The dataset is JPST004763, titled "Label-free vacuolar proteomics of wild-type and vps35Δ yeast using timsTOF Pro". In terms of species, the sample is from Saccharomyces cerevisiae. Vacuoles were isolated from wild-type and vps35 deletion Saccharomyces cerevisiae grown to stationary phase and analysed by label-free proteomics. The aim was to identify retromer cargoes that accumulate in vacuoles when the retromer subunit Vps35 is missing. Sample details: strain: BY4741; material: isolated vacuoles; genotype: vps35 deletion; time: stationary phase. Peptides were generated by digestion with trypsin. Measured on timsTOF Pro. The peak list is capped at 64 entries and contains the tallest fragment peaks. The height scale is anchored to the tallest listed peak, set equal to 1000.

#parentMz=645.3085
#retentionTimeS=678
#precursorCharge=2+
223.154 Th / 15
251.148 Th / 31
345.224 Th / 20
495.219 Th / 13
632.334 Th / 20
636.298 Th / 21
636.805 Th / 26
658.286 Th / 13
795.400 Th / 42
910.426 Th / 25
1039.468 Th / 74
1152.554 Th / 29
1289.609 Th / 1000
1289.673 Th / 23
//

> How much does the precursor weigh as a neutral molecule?
Evaluating 2 × (m/z − 1.00728) gives 1288.602 Da.

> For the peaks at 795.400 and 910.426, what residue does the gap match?
They sit 115.026 apart, and that matches aspartate (D) (residue mass 115.027).

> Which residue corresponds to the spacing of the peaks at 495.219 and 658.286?
The spacing comes out at 163.067. That corresponds to tyrosine (Y), residue mass 163.063.

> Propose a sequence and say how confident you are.
HLEDYASEGLR, secure

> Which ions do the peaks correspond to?
223.154: a2
251.148: b2
345.224: y3
495.219: b4
632.334: y6
636.298: parent-H2O(2+)
636.805: parent-H2O(2+) isotope
658.286: b5
795.400: y7
910.426: y8
1039.468: y9
1152.554: y10
1289.609: parent

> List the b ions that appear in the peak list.
b2, b4 and b5.

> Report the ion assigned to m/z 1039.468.
m/z 1039.468 = y9; the last 9 residues (EDYASEGLR), charge 1+.

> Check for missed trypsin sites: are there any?
None were missed.

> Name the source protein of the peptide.
Phospholipid-transporting ATPase DRS2 (DRS2, P39524), residues 745 to 755.